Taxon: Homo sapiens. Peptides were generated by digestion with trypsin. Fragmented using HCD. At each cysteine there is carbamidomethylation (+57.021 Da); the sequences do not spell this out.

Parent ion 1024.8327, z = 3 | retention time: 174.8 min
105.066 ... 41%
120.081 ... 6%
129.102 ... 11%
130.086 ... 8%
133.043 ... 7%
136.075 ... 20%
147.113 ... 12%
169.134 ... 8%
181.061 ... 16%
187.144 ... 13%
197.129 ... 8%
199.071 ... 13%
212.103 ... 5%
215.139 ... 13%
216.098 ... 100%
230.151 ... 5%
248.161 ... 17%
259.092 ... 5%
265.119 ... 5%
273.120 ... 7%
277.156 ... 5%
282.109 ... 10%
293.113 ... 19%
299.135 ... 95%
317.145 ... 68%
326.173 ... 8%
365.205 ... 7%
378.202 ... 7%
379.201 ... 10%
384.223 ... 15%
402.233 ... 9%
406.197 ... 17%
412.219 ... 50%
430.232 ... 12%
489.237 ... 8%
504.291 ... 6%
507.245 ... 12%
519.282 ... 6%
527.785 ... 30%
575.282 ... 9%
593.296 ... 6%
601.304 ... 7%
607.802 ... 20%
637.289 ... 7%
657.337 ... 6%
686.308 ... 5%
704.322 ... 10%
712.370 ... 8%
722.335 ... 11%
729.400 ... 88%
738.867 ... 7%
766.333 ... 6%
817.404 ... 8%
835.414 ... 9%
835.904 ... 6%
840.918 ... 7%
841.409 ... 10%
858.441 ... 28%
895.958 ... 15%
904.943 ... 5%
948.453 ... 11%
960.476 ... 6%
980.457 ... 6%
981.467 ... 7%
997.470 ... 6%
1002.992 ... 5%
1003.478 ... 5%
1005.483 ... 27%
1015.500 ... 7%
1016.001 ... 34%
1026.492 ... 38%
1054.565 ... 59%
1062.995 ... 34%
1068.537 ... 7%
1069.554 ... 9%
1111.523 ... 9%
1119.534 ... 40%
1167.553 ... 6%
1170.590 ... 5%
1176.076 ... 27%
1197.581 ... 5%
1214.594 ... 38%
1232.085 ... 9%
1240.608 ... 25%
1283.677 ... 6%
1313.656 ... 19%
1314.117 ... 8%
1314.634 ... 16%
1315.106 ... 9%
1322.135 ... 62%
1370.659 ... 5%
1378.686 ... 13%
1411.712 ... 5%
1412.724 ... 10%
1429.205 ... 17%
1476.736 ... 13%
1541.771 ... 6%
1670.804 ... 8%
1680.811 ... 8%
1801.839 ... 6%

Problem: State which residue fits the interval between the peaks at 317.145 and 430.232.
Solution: The gap comes to 113.087. The residue that fits is leucine or isoleucine (L/I), residue mass 113.084.

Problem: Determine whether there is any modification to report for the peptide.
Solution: Nope.

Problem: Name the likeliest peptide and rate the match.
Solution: SQTIYEIIDNSQGFYVCPVEPQNRSK
Probability: 0.99
Lower-ranked matches: n/a

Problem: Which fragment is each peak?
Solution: 216.098 is b2; 299.135 is b3-H2O; 729.400 is y6; 317.145 is b3; 1322.135 is y22^2+; 1054.565 is y9; 412.219 is b4-H2O; 1119.534 is y19^2+; 1214.594 is y10; 1062.995 is y18^2+; 527.785 is y9^2+; 858.441 is y7; 1176.076 is y20^2+; 1005.483 is y17^2+; 1240.608 is y21^2+; 136.075 is imm(Y); 607.802 is y10^2+; 293.113 is internal YE; 1313.656 is y11; 1429.205 is y24^2+; 406.197 is internal IYE; 215.139 is internal TI; 187.144 is internal TI-CO; 1476.736 is y12; 199.071 is b2-NH3; 1378.686 is y23^2+; 147.113 is y1; 430.232 is b4; 507.245 is internal TIYE; 129.102 is y1-H2O; 948.453 is y16^2+; 722.335 is b6; 841.409 is y7-NH3; 704.322 is b6-H2O; 835.414 is b7; 1232.085 is y21-NH3^2+; 575.282 is b5-H2O; 402.233 is a4; 130.086 is y1-NH3; 817.404 is b7-H2O; 169.134 is internal PV-CO; 712.370 is y6-NH3; 197.129 is internal PV; 326.173 is internal PVE; 1680.811 is y14; 840.918 is y14^2+; 273.120 is internal SQG; 365.205 is y6^2+; 738.867 is y12^2+; 133.043 is imm(C(cam)); 378.202 is internal TIY; 593.296 is b5; 1167.553 is y20-NH3^2+; 657.337 is y11^2+; 519.282 is internal IYEI; 504.291 is y4; 120.081 is imm(F); 277.156 is internal IY; 904.943 is y15^2+; 265.119 is internal YE-CO; 1197.581 is y10-NH3